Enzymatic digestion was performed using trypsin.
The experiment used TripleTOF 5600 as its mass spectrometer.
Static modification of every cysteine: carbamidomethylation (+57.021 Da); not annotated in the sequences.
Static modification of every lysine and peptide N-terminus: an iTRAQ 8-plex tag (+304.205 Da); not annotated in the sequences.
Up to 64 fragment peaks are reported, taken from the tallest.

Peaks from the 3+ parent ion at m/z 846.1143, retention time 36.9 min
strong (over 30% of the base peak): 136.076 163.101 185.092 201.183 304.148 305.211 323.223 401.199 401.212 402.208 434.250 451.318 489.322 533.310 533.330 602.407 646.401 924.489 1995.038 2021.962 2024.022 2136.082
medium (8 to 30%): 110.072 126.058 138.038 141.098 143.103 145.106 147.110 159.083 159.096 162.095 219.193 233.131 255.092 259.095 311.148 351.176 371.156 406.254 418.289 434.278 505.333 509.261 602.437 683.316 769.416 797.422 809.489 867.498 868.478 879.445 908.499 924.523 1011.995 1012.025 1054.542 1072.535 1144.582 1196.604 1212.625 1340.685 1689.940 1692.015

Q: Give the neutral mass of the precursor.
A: The expression (m/z − 1.00728) × 3 evaluates to 2535.321 Da.

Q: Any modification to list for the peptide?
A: Modifications to report: none.

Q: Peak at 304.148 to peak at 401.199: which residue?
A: Difference 97.051, in line with proline (P) (residue mass 97.053).

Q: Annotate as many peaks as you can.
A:
136.076  imm(Y)
304.148  y3
305.211  whole tag
401.199  y4
406.254  a1
434.250  b1
505.333  a2
533.330  b2
646.401  b3
683.316  internal PNRWE
924.489  b5
1012.025  b14²⁺
1144.582  b7
1196.604  y10
1340.685  b9
2136.082  b15

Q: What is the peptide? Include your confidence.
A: EVIYDYGPVPNRWEIPPST
Posterior probability: 0.99
Next best: nothing close